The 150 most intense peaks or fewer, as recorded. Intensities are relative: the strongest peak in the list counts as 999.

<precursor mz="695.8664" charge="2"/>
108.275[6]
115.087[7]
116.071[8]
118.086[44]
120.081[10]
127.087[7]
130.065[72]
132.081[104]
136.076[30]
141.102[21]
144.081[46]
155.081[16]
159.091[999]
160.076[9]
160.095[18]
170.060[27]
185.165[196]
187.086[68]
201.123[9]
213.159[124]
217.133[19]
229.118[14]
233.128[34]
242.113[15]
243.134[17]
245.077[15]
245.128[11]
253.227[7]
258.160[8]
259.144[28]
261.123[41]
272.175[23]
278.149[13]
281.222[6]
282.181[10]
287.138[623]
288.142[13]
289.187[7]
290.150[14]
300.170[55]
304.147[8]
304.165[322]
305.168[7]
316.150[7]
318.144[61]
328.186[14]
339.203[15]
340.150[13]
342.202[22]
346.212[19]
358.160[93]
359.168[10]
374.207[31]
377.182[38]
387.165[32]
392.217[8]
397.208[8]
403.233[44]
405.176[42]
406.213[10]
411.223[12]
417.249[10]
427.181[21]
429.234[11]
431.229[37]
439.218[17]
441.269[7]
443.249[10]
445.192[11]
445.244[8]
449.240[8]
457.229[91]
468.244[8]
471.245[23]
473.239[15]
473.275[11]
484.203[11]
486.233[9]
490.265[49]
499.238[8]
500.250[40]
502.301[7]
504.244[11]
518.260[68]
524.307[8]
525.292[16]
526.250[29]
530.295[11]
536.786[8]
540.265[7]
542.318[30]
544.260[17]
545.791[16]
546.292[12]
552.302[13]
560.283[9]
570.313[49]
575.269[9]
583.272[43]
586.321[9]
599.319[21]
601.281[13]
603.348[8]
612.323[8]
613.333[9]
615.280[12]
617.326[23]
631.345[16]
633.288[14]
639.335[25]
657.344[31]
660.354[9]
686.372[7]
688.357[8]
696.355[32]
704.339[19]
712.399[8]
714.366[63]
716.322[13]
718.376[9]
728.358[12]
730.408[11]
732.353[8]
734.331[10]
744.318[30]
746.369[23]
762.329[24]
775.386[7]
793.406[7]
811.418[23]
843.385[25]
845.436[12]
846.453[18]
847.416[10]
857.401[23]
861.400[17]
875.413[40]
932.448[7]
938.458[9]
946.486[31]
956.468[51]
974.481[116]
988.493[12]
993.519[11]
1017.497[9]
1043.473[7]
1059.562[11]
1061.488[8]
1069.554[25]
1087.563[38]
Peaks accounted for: y1 118.086 | int. GP-CO 127.087 | immonium Y 136.076 | int. GP 155.081 | immonium W 159.091 | immonium W isotope 160.095 | a2 185.165 | int. LS 201.123 | b2 213.159 | int. DL 229.118 | int. PY-CO 233.128 | int. SGP 242.113 | int. IE 243.134 | int. ED 245.077 | int. PY 261.123 | int. IW-CO 272.175 | int. IW 300.170 | y2 304.165 | y2 isotope 305.168 | int. DLS 316.150 | int. GPY 318.144 | int. IED-H2O 340.150 | b3 342.202 | int. IED 358.160 | int. PYI 374.207 | int. SGPY 405.176 | y3 417.249 | a4 429.234 | int. GPYI 431.229 | b4-H2O 439.218 | int. EDLS 445.192 | b4 457.229 | int. IEDL 471.245 | a5 542.318 | b5-H2O 552.302 | int. PYIW 560.283 | b5 570.313 | b6-H2O 639.335 | b6 657.344 | a7 686.372 | b7 714.366 | b8-H2O 793.406 | b8 811.418 | a9 946.486 | b9-H2O 956.468 | b9 974.481 | b10-H2O 1069.554 | b10 1087.563
Call: VIEDLSGPYIWV 0.99
Chemical formula: C67H99N13O19
Explained intensity: 55%
Cleavages seen: 10 of 11
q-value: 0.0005
Neutral mass: 1389.718 Da
Cleavage: one end was not made by the enzyme

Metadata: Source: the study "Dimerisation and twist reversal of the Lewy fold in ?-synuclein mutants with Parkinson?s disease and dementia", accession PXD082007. The sample was sourced from Homo sapiens. Sample details: material: brain; extract: sarkosyl-insoluble fraction; clinical group: Parkinson's disease; method: label-free LC-MS/MS, Q Exactive Plus. Digestion was done with trypsin. Fragmentation = HCD.